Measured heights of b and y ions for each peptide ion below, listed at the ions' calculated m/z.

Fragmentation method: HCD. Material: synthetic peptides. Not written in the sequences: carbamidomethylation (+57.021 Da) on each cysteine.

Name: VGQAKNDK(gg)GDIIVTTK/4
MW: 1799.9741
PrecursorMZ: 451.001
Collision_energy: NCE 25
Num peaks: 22
147.113 12 y1
157.097 4 b2
224.642 8 y4^2
248.160 17 y2
281.184 5 y5^2
285.156 9 b3
349.208 47 y3
356.193 5 b4
376.520 4 b10^3
448.277 100 y4
506.283 2 y13^3
548.969 2 y14^3
561.361 16 y5
564.276 54 b10^2
567.976 13 y15^3
602.333 6 y10^2
620.818 94 b11^2
677.360 17 b12^2
758.920 4 y13^2
846.493 3 y8
955.496 2 b8
1127.544 4 b10

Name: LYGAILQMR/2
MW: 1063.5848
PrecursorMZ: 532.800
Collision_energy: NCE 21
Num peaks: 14
175.119 1 y1
277.155 37 b2
306.159 3 y2
334.176 9 b3
405.213 14 b4
434.218 10 y3
476.258 9 y8^2
518.297 11 b5
547.302 30 y4
631.381 4 b6
660.386 24 y5
731.423 6 y6
788.445 100 y7
951.508 10 y8

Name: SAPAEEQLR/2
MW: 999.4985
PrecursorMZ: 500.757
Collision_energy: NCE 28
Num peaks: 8
159.076 4 b2
416.262 1 y3
421.722 100 y7^2
457.241 1 y8^2
545.304 3 y4
674.347 10 y5
745.384 11 y6
842.437 12 y7

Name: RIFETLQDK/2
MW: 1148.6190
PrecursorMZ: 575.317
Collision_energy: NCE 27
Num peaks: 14
147.113 52 y1
262.140 71 y2
270.192 4 b2
390.198 19 y3
417.261 4 b3
503.282 14 y4
546.303 28 b4
604.330 14 y5
647.351 40 b5
760.435 73 b6
880.441 7 y7
888.494 100 b7
993.525 5 y8
1003.521 80 b8

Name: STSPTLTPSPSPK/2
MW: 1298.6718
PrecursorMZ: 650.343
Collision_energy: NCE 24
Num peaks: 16
189.087 6 b2
244.166 3 y2
276.119 2 b3
428.250 3 y4
474.219 2 b5
512.787 100 y10^2
515.282 1 y5
556.303 52 y11^2
587.304 5 b6
612.335 32 y6
688.351 4 b7
713.383 28 y7
826.467 8 y8
927.515 5 y9
1024.567 20 y10
1111.599 7 y11

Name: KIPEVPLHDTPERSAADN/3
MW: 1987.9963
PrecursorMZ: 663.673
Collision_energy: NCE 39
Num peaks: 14
133.061 42 y1
242.186 50 b2
248.088 17 y2
606.766 100 y11^2
633.295 25 y6
663.308 17 y12^2
711.834 58 y13^2
761.368 17 y14^2
859.390 83 y8
874.416 17 y16^2
960.438 100 y9
1075.465 83 y10
1212.524 33 y11
1422.661 17 y13

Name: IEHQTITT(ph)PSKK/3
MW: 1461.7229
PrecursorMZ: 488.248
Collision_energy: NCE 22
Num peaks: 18
147.113 7 y1
230.150 21 y4^2
243.134 27 b2
305.153 9 b5^2
361.695 11 b6^2
371.181 29 y6^2
380.193 7 b3
412.219 12 b7^2
427.723 6 y7^2
459.293 31 y4
478.247 5 y8^2
609.299 35 b5
610.805 100 y10^2
640.307 8 y5
658.816 5 b11^2
675.327 28 y11^2
722.383 18 b6
741.354 60 y6

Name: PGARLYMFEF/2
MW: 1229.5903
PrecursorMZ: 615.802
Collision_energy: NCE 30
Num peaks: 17
155.081 3 b2
166.086 60 y1
226.119 1 b3
295.129 6 y2
329.687 18 b6^2
382.220 5 b4
395.207 43 b7^2
442.197 4 y3
468.742 23 b8^2
495.304 6 b5
533.263 39 b9^2
658.367 34 b6
789.408 100 b7
936.476 78 b8
1065.519 52 b9
1076.523 3 y8
1133.545 8 y9

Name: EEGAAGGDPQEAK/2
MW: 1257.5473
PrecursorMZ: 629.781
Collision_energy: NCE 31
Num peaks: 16
147.113 4 y1
218.150 10 y2
259.092 14 b2
316.114 15 b3
347.193 4 y3
387.151 8 b4
436.709 6 y9^2
458.188 2 b5
572.304 100 y5
687.331 5 y6
744.352 21 y7
801.374 99 y8
872.411 76 y9
943.448 9 y10
1000.469 35 y11
1129.512 3 y12